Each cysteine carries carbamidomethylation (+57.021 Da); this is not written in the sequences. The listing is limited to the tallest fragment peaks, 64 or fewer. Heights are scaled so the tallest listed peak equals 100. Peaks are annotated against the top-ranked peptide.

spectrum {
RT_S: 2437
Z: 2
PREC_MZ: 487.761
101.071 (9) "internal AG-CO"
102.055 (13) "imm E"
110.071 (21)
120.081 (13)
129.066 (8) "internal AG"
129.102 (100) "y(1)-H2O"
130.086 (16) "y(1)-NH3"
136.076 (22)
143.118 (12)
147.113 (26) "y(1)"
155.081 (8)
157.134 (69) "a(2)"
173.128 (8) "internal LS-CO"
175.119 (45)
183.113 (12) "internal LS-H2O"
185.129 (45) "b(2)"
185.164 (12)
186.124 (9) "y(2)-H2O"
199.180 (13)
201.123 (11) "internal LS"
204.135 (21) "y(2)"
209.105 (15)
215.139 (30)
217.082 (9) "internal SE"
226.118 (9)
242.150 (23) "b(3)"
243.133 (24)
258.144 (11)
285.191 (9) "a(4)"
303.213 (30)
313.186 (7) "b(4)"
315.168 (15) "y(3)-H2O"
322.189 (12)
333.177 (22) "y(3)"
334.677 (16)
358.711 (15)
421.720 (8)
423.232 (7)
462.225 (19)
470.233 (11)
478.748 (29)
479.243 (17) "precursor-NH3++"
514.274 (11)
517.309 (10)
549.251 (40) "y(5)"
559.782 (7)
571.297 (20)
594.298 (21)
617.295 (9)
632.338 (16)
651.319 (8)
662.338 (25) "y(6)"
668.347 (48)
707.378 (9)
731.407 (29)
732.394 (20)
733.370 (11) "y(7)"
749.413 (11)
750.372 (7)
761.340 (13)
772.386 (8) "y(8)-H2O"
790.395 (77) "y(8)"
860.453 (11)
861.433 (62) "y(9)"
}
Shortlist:
  IAGALSEEGK - 99%
Modifications: none | Matched intensity: 51% | Bond coverage: 8 of 9 | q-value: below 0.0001 | Observed mass: 973.507 Da

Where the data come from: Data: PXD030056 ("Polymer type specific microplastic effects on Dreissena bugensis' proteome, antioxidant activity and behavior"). Sample from Dreissena rostriformis bugensis. Sample details: material: digestive gland. Protein cleavage by trypsin. Tandem mass spectra were obtained on Q Exactive HF-X.